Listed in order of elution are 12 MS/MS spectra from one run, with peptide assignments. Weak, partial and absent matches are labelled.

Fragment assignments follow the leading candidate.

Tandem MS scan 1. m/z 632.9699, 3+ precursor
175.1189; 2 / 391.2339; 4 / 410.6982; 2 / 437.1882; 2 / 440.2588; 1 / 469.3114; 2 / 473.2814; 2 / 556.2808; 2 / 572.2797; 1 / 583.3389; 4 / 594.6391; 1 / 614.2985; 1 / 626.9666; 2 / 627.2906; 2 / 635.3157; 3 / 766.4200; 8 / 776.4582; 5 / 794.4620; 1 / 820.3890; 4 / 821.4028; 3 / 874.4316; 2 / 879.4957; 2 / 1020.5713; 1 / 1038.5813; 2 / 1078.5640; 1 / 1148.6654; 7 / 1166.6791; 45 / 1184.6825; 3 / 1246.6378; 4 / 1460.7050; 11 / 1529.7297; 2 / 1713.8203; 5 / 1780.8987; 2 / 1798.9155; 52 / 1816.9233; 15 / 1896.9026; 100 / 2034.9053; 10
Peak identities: {"175.1189": "y1+", "635.3157": "y5+", "821.4028": "y7+", "1460.7050": "y12+", "437.1882": "b3+", "1529.7297": "y13-H3PO4+", "626.9666": "precursor-H2O+++", "627.2906": "precursor-NH3+++"}
Candidate: LRS(+79.97)PERQESVFSPER (probable)

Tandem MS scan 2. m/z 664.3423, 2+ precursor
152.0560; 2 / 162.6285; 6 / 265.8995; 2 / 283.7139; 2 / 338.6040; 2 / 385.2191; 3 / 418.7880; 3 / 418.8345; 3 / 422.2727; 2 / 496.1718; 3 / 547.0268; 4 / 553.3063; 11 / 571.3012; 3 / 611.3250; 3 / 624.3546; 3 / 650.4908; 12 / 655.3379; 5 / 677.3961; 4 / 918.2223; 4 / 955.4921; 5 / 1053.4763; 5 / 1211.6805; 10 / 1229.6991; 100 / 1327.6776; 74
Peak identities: {"422.2727": "y3+", "677.3961": "y6+", "385.2191": "b3+", "1053.4763": "b9+", "553.3063": "b5-H3PO4+", "955.4921": "b9-H3PO4+", "655.3379": "precursor-H2O++", "1327.6776": "precursor+"}
Candidate: RIDVS(+79.97)PSAFKK (probable)

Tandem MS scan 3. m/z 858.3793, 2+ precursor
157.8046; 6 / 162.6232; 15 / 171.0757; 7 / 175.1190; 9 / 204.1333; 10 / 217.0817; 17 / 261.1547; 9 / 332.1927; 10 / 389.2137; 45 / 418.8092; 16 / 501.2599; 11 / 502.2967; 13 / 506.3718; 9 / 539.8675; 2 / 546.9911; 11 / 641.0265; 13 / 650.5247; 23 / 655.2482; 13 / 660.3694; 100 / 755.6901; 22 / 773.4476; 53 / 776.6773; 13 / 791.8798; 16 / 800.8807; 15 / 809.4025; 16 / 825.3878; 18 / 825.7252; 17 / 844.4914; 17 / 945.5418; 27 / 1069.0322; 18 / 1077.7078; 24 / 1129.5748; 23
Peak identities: {"204.1333": "y2+", "261.1547": "y3+", "332.1927": "y4+", "389.2137": "y5+", "502.2967": "y6+", "660.3694": "y8+", "773.4476": "y9+", "844.4914": "y10+", "945.5418": "y11+", "217.0817": "b2+", "1129.5748": "y13-H3PO4+", "809.4025": "precursor-H3PO4++"}
Candidate: TDGSQS(+79.97)DTALGTLGAGGK (probable); TDGS(+79.97)QSDTALGTLGAGGK (unlikely)
The site of the modification is ambiguous.

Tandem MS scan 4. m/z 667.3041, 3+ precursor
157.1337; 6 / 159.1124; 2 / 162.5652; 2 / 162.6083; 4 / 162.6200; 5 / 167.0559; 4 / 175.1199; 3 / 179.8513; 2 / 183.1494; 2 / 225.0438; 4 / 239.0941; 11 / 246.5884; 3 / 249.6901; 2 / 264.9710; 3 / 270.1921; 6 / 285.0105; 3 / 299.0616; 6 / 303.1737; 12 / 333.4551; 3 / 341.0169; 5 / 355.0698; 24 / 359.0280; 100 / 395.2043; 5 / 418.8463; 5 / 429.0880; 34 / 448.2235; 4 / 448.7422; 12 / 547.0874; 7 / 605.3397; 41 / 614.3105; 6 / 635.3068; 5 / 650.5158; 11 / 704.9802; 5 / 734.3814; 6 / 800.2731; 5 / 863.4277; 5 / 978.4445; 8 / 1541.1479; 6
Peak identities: {"175.1199": "y1+", "395.2043": "y3+", "605.3397": "y5+", "303.1737": "y5++", "734.3814": "y6+", "863.4277": "y7+", "978.4445": "y8+", "270.1921": "b2+", "614.3105": "b5+"}
Candidate: RLPSC(+57.02)QS(+79.97)LDEEPIGYR (probable)

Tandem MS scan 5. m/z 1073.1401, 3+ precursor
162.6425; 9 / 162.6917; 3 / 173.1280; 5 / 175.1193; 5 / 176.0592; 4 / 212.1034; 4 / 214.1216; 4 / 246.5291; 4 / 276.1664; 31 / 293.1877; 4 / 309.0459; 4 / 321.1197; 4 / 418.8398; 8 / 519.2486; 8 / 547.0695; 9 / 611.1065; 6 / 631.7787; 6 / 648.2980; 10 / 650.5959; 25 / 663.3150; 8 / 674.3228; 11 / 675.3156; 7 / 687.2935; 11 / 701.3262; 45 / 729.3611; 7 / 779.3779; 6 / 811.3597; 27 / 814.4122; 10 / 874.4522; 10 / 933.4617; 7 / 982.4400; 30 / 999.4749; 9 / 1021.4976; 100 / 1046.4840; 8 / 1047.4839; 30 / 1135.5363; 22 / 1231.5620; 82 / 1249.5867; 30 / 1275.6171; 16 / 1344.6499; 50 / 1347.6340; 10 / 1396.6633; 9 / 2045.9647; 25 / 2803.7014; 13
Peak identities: {"175.1193": "y1+", "276.1664": "y2+", "519.2486": "y5+", "648.2980": "y6+", "811.3597": "y7+", "1021.4976": "y9+", "1135.5363": "y10+", "1249.5867": "y11+", "1396.6633": "y12+", "663.3150": "b6+", "1231.5620": "y11-H2O+", "982.4400": "b9-H3PO4+", "687.2935": "b12-H2O++", "173.1280": "a2+", "212.1034": "internal NP"}
Candidate: SLSHTHSYS(+79.97)PITVESDFNNPLYEAGDTR (possible); S(+79.97)LSHTHSYSPITVESDFNNPLYEAGDTR (unlikely); SLSHTHS(+79.97)YSPITVESDFNNPLYEAGDTR (unlikely); SLSHTHSYSPITVES(+79.97)DFNNPLYEAGDTR (unlikely)
The site of the modification is ambiguous.

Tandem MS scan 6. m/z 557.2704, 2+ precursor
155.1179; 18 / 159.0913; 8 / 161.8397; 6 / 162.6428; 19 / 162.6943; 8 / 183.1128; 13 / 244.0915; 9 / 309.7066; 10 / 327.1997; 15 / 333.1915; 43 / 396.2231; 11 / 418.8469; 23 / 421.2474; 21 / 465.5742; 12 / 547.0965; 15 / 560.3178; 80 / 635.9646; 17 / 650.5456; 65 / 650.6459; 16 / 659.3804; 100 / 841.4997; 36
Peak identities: {"333.1915": "y2+", "560.3178": "y4+", "659.3804": "y5+", "841.4997": "y7-H3PO4+", "421.2474": "y7-H3PO4++", "244.0915": "b3-H3PO4+", "327.1997": "internal LVN", "159.0913": "imm. W"}
Candidate: SSS(+79.97)LVNLWK (probable)

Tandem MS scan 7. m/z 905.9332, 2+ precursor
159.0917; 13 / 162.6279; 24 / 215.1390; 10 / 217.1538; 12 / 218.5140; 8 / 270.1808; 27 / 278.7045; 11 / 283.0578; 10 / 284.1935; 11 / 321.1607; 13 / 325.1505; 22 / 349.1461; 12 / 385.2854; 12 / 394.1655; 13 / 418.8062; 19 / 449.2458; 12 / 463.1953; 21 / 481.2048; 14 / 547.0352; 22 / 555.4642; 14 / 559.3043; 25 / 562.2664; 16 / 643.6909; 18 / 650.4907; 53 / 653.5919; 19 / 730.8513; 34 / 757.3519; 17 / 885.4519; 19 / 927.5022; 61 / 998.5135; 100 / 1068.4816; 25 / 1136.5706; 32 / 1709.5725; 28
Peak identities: {"217.1538": "y2+", "559.3043": "y6+", "270.1808": "b3+", "927.5022": "b9+", "998.5135": "b10+", "284.1935": "internal GLL"}
Candidate: VGLLSSQNQASS(+79.97)PSGTVV (likely); VGLLSSQNQAS(+79.97)SPSGTVV (unlikely)
The site of the modification is ambiguous.

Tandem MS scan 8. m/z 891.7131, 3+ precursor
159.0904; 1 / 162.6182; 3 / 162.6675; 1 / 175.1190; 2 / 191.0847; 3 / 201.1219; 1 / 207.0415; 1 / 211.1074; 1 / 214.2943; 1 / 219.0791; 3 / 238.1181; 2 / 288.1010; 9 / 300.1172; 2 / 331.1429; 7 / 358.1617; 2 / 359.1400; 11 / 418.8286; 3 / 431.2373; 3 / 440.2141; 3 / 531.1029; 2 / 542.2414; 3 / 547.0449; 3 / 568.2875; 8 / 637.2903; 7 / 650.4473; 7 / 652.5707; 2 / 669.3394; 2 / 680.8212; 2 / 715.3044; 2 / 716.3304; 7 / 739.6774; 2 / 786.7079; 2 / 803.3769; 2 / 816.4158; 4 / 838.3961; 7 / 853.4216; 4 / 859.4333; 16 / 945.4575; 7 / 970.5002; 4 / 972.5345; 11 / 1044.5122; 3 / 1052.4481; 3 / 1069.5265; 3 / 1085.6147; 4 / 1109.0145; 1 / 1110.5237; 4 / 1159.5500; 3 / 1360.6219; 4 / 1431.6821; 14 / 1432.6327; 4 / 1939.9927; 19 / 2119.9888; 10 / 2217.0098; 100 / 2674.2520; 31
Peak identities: {"175.1190": "y1+", "431.2373": "y4+", "568.2875": "y5+", "669.3394": "y6+", "816.4158": "y7+", "945.4575": "y8+", "1044.5122": "y9+", "1159.5500": "y10+", "1360.6219": "y12+", "680.8212": "y12++", "1431.6821": "y13+", "716.3304": "y13++", "838.3961": "y15++", "2119.9888": "y19+", "2217.0098": "y20+", "1109.0145": "y20++", "219.0791": "b2+", "288.1010": "b3-H3PO4+", "359.1400": "b4-H3PO4+", "191.0847": "a2+", "300.1172": "internal PSD", "358.1617": "internal DLE", "542.2414": "internal PSDLE"}
Candidate: SMS(+79.97)APSDLEMIANSDVEFTHGAQR (probable); S(+79.97)MSAPSDLEMIANSDVEFTHGAQR (unlikely)
The site of the modification is ambiguous.

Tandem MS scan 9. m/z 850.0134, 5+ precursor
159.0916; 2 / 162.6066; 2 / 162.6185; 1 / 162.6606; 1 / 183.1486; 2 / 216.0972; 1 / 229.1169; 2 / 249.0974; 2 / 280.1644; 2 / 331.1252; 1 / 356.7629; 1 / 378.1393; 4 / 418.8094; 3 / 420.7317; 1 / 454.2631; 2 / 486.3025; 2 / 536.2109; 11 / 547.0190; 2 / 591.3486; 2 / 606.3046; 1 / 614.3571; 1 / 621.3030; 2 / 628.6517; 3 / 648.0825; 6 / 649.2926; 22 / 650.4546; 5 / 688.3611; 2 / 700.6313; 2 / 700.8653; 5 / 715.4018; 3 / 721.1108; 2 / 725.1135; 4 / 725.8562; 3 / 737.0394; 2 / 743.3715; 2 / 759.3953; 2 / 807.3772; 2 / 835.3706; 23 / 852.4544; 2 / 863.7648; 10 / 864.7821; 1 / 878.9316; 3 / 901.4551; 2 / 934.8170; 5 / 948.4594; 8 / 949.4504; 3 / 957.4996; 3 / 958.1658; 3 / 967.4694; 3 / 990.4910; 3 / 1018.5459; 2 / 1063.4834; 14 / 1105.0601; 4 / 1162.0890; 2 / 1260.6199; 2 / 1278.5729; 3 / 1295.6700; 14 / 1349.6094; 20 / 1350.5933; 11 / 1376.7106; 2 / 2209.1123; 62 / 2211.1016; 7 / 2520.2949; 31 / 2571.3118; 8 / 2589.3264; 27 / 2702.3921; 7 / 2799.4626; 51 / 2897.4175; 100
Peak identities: {"486.3025": "y4+", "614.3571": "y5+", "715.4018": "y6+", "688.3611": "y11++", "628.6517": "y15+++", "2209.1123": "y18+", "1105.0601": "y18++", "737.0394": "y18+++", "2520.2949": "y21+", "2897.4175": "y24+", "249.0974": "b2+", "536.2109": "b5+", "649.2926": "b6+", "835.3706": "b7+", "948.4594": "b8+", "1063.4834": "b9+", "1278.5729": "b11+", "1349.6094": "b12+", "606.3046": "y10-NH3++", "2589.3264": "y22-H3PO4+", "2702.3921": "y23-H3PO4+", "2799.4626": "y24-H3PO4+", "807.3772": "a7+", "216.0972": "internal SQ", "229.1169": "internal LD", "331.1252": "internal DSQ", "378.1393": "internal PLS(+79.97)", "454.2631": "internal PLDK", "159.0916": "imm. W"}
Candidate: (-17.03)-QHGTELWLDSQAPLS(+79.97)PTLPLDKHQDFFTQHTQTPLR (confident)

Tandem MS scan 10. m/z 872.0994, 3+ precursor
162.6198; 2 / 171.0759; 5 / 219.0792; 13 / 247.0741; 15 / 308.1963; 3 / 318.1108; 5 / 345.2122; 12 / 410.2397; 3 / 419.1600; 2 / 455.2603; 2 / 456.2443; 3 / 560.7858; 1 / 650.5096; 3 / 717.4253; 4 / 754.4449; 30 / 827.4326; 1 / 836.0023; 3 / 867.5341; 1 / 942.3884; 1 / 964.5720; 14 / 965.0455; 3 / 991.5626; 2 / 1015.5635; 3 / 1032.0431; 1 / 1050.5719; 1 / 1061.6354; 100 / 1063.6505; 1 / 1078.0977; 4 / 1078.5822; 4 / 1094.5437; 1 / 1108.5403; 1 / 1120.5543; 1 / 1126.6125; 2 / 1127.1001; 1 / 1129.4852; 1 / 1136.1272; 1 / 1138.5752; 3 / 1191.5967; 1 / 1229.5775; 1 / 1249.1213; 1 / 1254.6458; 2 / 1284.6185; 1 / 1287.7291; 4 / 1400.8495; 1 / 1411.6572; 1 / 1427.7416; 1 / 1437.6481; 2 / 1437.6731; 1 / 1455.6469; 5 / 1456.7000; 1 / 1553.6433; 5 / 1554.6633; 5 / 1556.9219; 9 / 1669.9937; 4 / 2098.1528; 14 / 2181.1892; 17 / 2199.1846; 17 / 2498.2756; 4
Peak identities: {"345.2122": "y3+", "754.4449": "y7+", "867.5341": "y8+", "964.5720": "y9+", "1061.6354": "y10+", "1287.7291": "y12+", "1556.9219": "y14+", "1669.9937": "y15+", "247.0741": "b2+", "318.1108": "b3+", "419.1600": "b4+", "1553.6433": "b13+", "455.2603": "y4-H2O+", "456.2443": "y4-NH3+", "2098.1528": "y19-H3PO4+", "2199.1846": "y20-H3PO4+", "1229.5775": "b11-H3PO4+", "219.0792": "a2+", "308.1963": "internal PPL", "410.2397": "internal PAIQ"}
Candidate: DMATS(+79.97)TEELRLPEPPLPAIQPTK (possible); DMATST(+79.97)EELRLPEPPLPAIQPTK (possible)
The site of the modification is ambiguous.

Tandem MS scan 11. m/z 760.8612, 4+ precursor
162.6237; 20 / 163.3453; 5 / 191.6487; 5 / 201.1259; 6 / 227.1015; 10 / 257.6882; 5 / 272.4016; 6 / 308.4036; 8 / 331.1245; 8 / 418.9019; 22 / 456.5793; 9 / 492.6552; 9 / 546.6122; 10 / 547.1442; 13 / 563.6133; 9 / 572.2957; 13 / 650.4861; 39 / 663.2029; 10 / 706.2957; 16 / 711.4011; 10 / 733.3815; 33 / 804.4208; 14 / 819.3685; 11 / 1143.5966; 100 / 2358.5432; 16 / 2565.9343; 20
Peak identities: {"733.3815": "y6+", "804.4208": "y7+", "1143.5966": "y10+", "572.2957": "y10++", "706.2957": "b6+", "819.3685": "b7+", "227.1015": "internal PE", "331.1245": "internal SQD"}
Candidate: ARS(+79.97)PDVISSASTAMSQDIPEIASETLQR (possible)

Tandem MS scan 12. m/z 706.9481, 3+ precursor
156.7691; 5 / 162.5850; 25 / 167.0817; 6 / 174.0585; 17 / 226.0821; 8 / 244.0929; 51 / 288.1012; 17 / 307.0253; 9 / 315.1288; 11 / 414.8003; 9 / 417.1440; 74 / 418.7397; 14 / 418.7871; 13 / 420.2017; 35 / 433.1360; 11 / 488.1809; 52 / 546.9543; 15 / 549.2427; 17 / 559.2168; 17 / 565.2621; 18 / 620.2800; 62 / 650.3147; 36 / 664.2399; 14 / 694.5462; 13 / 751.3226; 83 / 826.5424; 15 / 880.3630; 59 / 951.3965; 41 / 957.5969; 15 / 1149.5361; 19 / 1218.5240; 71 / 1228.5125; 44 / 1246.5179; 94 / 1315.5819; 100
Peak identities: {"420.2017": "y3+", "549.2427": "y4+", "620.2800": "y5+", "751.3226": "y6+", "880.3630": "y7+", "951.3965": "y8+", "174.0585": "b1+", "288.1012": "b2+", "417.1440": "b3+", "488.1809": "b4+", "559.2168": "b5+", "1218.5240": "y11-H3PO4+", "1315.5819": "y12-H3PO4+", "226.0821": "internal NE-H2O", "244.0929": "internal NE", "315.1288": "internal NEA"}
Candidate: (+42.01)-MNEAAFPS(+79.97)PTAEMAEMNR (probable); (+42.01)-MNEAAFPSPT(+79.97)AEMAEMNR (unlikely)
The site of the modification is ambiguous.

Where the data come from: Sample from Carassius carassius. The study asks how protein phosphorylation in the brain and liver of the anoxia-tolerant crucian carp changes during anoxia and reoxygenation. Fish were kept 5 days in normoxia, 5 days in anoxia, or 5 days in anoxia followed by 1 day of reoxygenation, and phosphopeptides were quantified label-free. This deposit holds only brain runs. Sample conditions: material: brain; extract: phosphopeptides (TiO2 enrichment). Peptides were generated by digestion with trypsin. Instrument: Q Exactive.